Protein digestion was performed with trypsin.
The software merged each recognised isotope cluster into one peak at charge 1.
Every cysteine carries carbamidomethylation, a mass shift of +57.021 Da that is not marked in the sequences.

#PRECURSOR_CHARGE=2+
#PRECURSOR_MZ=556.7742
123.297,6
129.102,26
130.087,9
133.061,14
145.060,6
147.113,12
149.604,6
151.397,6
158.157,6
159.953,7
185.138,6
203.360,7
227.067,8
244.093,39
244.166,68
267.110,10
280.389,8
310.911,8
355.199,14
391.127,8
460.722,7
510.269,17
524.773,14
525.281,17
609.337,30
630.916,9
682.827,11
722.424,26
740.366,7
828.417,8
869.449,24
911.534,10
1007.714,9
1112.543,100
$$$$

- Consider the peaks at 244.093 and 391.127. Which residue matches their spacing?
  The residue matching the gap of 147.034 is methionine (M) with oxidation, residue mass 147.035.

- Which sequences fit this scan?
  DQM[Oxidation]IVHEPK
Conf.: almost certain, 99%
Close rivals: none

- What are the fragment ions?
  y1 (147.113), y2 (244.166), y4 (510.269), y5 (609.337), y6 (722.424), y7 (869.449), b2 (244.093), b3 (391.127), y1-H2O (129.102), y1-NH3 (130.087), y3-H2O (355.199), b2-NH3 (227.067), p-CH4SO^2+ (524.773), p (1112.543), internal-HE (267.110)

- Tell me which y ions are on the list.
  y1, y2, y4, y5, y6 and y7.

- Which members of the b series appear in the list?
  b2 and b3.

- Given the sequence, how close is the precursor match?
  From the calculated m/z, 556.7739, an error of +0.6 ppm follows.